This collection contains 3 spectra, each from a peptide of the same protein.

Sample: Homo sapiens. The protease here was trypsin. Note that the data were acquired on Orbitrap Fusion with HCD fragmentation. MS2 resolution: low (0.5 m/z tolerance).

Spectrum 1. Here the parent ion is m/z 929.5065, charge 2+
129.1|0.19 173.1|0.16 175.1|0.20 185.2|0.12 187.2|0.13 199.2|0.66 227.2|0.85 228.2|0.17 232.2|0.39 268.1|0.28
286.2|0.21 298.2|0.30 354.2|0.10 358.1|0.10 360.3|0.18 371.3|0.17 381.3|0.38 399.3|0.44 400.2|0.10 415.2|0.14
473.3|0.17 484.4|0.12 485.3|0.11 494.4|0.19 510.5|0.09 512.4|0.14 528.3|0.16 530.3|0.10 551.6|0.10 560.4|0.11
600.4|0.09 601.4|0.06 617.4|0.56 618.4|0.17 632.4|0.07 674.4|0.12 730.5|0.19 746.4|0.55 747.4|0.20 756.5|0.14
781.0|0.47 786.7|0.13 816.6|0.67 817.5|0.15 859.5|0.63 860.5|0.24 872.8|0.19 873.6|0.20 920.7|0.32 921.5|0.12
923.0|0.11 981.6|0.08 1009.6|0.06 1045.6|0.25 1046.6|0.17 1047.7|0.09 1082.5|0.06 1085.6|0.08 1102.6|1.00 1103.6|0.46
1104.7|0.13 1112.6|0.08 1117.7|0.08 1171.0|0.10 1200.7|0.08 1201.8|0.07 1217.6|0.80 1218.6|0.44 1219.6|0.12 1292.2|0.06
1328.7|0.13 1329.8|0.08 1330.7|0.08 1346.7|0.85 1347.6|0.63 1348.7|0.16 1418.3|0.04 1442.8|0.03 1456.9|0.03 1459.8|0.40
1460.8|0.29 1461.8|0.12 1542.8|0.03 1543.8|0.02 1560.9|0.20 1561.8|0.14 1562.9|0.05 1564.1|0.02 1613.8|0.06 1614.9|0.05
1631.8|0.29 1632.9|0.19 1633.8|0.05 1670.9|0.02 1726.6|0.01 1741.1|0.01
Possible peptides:
1. ILATLEDGWLEGSLKGR: 0.99
Ions assigned:
- 175.1: y1
- 232.2: y2
- 360.3: y3
- 473.3: y4
- 560.4: y5
- 617.4: y6
- 746.4: y7
- 859.5: y8
- 1045.6: y9
- 1102.6: y10
- 1217.6: y11
- 1346.7: y12
- 1459.8: y13
- 730.5: y13(2+)
- 1560.9: y14
- 781.0: y14(2+)
- 1631.8: y15
- 816.6: y15(2+)
- 227.2: b2
- 298.2: b3
- 399.3: b4
- 512.4: b5
- 756.5: b7
- 1112.6: b10
- 1085.6: y10-NH3
- 1200.7: y11-NH3
- 1328.7: y12-H2O
- 1442.8: y13-NH3
- 1542.8: y14-H2O
- 1613.8: y15-H2O
- 381.3: b4-H2O
- 494.4: b5-H2O
- 981.6: b9-H2O
- 199.2: a2
- 371.3: a4
- 484.4: a5
- 600.4: y6-NH3 or y11-H2O(2+)
- 920.7: prec-H2O(2+)
- 400.2: b4 13C
- 618.4: y6 13C
- 747.4: y7 13C
- 860.5: y8 13C
- 1046.6: y9 13C
- 1103.6: y10 13C
- 1201.8: y11-NH3 13C
- 1218.6: y11 13C
- 1329.8: y12-H2O 13C
- 1347.6: y12 13C
- 1460.8: y13 13C
- 1561.8: y14 13C
- 1632.9: y15 13C

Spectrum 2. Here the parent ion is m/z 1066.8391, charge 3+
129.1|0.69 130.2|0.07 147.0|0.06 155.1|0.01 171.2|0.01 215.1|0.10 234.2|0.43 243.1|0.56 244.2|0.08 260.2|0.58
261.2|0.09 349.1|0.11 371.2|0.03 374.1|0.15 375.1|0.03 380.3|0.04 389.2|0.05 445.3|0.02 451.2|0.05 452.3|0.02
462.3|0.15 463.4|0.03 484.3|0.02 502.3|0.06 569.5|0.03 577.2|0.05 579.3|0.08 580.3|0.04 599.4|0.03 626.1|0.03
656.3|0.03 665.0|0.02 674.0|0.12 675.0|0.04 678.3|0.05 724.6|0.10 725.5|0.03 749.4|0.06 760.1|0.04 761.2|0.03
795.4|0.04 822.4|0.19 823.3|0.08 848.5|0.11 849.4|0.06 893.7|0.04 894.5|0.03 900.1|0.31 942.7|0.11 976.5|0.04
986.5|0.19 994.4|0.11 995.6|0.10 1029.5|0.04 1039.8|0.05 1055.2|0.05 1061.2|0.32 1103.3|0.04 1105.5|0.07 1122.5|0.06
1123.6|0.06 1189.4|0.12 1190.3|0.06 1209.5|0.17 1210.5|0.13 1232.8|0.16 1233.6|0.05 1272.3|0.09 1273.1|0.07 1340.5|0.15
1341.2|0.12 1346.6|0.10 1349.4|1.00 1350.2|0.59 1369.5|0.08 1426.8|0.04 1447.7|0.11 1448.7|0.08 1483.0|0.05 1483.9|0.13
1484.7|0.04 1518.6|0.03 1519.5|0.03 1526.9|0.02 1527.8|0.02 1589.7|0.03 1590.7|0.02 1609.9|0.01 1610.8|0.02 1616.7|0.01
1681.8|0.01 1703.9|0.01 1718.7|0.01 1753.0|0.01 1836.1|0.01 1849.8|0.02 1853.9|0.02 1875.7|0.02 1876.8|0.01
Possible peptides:
1. LEMKPGPQAQGLVMEAATHSQGDGSTDLDSK: 0.99
Ions assigned:
- 147.0: y1
- 234.2: y2
- 349.1: y3
- 462.3: y4
- 577.2: y5
- 678.3: y6
- 822.4: y8
- 994.4: y10
- 1122.5: y11
- 1209.5: y12
- 1346.6: y13
- 674.0: y13(2+)
- 1447.7: y14
- 724.6: y14(2+)
- 1518.6: y15
- 760.1: y15(2+)
- 1589.7: y16
- 795.4: y16(2+)
- 1718.7: y17
- 1849.8: y18
- 1272.3: y25(2+)
- 848.5: y25(3+)
- 1349.4: y27(2+)
- 900.1: y27(3+)
- 942.7: y28(3+)
- 243.1: b2
- 374.1: b3
- 502.3: b4
- 599.4: b5
- 656.3: b6
- 569.5: b11(2+)
- 626.1: b12(2+)
- 1609.9: b15
- 1103.3: b21(2+)
- 1189.4: b23(2+)
- 129.1: y1-H2O
- 1105.5: y11-NH3
- 1232.8: b12-H2O
- 215.1: a2
- 986.5: b19-H2O(2+) or y29(3+)
- 1340.5: y27-H2O(2+) or y27-NH3(2+)
- 1061.2: prec-H2O(3+)
- 375.1: b3 13C
- 463.4: y4 13C
- 823.3: y8 13C
- 1210.5: y12 13C
- 1448.7: y14 13C
- 1519.5: y15 13C
- 1590.7: y16 13C
- 1610.8: b15 13C

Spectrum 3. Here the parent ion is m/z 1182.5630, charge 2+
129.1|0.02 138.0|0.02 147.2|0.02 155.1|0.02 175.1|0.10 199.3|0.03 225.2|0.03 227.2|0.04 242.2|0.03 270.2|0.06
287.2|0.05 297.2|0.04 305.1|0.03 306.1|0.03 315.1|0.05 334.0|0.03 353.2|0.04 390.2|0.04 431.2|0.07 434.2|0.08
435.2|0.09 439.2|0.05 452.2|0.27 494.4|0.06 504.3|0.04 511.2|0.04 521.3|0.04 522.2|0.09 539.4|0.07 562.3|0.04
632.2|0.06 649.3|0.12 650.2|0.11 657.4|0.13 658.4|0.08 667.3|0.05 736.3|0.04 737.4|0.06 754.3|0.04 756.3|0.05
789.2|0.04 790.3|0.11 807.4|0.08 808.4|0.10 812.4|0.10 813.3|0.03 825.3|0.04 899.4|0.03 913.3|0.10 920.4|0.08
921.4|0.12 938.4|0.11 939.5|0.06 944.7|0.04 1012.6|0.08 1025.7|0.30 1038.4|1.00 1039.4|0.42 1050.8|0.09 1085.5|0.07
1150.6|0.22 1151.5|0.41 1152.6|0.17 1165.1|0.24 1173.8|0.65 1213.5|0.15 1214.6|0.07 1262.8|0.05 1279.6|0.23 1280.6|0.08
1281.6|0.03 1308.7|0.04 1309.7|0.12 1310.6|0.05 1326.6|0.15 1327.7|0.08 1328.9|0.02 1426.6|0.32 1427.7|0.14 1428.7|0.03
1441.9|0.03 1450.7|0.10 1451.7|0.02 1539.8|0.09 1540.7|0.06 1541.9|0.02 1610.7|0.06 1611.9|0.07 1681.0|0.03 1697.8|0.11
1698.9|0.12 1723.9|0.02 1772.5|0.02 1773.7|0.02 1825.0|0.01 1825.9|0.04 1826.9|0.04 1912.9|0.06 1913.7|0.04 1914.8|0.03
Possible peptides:
1. QWHSQSALFQIPEYSMGQAR: 0.99
Ions assigned:
- 175.1: y1
- 431.2: y4
- 562.3: y5
- 812.4: y7
- 1038.4: y9
- 1151.5: y10
- 1279.6: y11
- 1426.6: y12
- 1539.8: y13
- 1610.7: y14
- 1697.8: y15
- 1825.9: y16
- 913.3: y16(2+)
- 1912.9: y17
- 1025.7: y18(2+)
- 315.1: b2
- 452.2: b3
- 539.4: b4
- 667.3: b5
- 754.3: b6
- 825.3: b7
- 938.4: b8
- 1085.5: b9
- 1213.5: b10
- 1326.6: b11
- 632.2: y6-NH3
- 297.2: b2-H2O
- 434.2: b3-H2O
- 435.2: b3-NH3
- 521.3: b4-H2O
- 522.2: b4-NH3
- 736.3: b6-H2O
- 737.4: b6-NH3
- 807.4: b7-H2O
- 808.4: b7-NH3
- 920.4: b8-H2O
- 921.4: b8-NH3
- 1308.7: b11-H2O
- 1309.7: b11-NH3
- 287.2: a2
- 511.2: a4
- 649.3: y6 or b5-H2O
- 1173.8: prec-H2O(2+)
- 813.3: y7 13C
- 939.5: b8 13C
- 1039.4: y9 13C
- 1152.6: y10 13C
- 1214.6: b10 13C
- 1280.6: y11 13C
- 1310.6: b11-NH3 13C
- 1327.7: b11 13C
- 1427.7: y12 13C
- 1540.7: y13 13C
- 1611.9: y14 13C
- 1698.9: y15 13C
- 1826.9: y16 13C
- 1913.7: y17 13C

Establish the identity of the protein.
Dynamin-binding protein (DNMBP, Q6XZF7).